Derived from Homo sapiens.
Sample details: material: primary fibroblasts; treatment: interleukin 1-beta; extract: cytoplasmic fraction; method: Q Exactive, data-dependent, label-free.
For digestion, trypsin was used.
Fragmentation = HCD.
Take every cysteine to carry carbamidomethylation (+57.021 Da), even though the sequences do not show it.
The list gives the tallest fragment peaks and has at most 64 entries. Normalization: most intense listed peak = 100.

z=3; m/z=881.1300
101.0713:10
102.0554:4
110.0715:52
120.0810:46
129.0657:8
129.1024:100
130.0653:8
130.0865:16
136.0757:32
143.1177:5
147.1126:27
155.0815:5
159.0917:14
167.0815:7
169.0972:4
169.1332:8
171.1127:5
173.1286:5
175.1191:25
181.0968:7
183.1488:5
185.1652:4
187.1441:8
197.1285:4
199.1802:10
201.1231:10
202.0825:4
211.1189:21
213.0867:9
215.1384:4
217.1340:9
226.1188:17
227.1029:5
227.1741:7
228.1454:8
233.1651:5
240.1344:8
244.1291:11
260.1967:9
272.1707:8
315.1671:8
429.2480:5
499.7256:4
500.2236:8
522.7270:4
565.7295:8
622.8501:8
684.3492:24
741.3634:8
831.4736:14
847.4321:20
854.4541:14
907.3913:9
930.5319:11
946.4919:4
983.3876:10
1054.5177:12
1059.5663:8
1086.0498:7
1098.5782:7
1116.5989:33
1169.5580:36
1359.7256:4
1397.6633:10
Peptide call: ARPFPDGLAEDIDKGEVSARQELK, 90%
PTMs: none
Formula: C114H185N33O39
Monoisotopic mass: 2640.3507 Da
Residues the ladder does not order: A1-R2, P3-D6, A9-E10, S18-E22
Explained peaks:
147.1126 → y1
260.1967 → y2
831.4736 → y7
930.5319 → y8
1059.5663 → y9
1116.5989 → y10
622.8501 → y11++
1359.7256 → y12
228.1454 → b2
684.3492 → b6
741.3634 → b7
854.4541 → b8
1054.5177 → b10
1169.5580 → b11
1397.6633 → b13
129.1024 → y1-H2O
130.0865 → y1-NH3
1098.5782 → y10-H2O
211.1189 → b2-NH3
315.1671 → int KGE
101.0713 → immonium Q
102.0554 → immonium E
120.0810 → immonium F